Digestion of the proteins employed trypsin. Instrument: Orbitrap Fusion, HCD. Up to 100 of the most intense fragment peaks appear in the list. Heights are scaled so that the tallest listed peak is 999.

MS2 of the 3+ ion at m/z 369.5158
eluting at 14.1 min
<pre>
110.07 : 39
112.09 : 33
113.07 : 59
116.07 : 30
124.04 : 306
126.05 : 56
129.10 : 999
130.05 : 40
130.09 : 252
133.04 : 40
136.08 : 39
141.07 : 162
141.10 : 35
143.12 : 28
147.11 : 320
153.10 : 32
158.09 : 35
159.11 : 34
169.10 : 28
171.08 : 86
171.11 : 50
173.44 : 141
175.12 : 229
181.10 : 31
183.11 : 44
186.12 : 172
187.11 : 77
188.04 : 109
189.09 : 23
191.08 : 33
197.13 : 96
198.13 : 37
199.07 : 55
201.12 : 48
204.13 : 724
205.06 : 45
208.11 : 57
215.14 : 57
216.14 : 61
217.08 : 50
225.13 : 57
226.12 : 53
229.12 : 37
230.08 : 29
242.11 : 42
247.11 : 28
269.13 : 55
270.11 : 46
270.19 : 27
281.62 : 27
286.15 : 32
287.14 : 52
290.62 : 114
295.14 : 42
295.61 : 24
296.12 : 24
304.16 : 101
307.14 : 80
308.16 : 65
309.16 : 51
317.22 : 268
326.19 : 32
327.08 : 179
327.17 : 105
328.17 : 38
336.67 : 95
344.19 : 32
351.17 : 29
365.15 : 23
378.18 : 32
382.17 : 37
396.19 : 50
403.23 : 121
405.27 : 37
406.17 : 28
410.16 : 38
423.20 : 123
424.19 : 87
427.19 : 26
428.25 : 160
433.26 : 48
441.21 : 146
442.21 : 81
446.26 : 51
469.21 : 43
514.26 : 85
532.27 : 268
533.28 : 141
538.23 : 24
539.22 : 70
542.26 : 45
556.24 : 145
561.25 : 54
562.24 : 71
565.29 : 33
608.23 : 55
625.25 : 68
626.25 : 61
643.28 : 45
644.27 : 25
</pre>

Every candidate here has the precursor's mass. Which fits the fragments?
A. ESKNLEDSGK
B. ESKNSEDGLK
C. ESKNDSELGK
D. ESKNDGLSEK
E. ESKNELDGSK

C, which is ESKNDSELGK. Matched b and y ion counts: 4 for A, 4 for B, 6 for C, 3 for D and 3 for E.

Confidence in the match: firm
Matched peaks: y1-H2O (129.10), y2 (204.13), y1 (147.11), y3 (317.22), y1-NH3 (130.09), y2-H2O (186.12), y4-H2O (428.25), b4-H2O (441.21), b5-H2O (556.24), b3-H2O (327.17), y2-NH3 (187.11), b2-H2O (199.07), y4 (446.26), b2 (217.08), y3^2 (159.11), a2 (189.09)